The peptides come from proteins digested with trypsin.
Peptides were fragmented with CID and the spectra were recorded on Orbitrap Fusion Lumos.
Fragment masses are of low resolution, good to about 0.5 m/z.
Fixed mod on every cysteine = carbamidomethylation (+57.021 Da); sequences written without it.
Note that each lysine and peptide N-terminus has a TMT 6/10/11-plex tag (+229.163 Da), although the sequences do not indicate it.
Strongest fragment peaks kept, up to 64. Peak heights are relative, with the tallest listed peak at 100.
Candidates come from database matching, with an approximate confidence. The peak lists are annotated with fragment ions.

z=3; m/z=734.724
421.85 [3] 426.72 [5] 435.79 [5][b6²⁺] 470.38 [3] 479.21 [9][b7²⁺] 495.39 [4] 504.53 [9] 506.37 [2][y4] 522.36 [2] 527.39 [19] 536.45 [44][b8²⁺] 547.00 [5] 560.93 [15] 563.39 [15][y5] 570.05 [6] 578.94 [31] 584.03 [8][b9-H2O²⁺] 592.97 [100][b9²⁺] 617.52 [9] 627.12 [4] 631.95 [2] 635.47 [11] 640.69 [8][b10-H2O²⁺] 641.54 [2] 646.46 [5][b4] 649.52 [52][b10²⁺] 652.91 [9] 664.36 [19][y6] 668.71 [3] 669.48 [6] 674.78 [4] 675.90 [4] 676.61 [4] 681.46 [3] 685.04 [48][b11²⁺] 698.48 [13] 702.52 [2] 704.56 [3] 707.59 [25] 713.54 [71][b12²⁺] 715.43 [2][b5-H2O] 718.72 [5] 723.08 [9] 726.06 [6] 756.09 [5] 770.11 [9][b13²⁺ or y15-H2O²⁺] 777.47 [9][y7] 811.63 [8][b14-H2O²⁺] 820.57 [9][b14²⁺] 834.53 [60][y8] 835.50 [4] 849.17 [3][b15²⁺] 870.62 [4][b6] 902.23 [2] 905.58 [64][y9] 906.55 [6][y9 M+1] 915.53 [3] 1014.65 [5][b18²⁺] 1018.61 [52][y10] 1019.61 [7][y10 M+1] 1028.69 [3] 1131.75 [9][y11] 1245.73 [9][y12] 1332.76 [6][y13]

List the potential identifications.
- GVM(+15.99)ISHSNIIAGITGMAER [confident]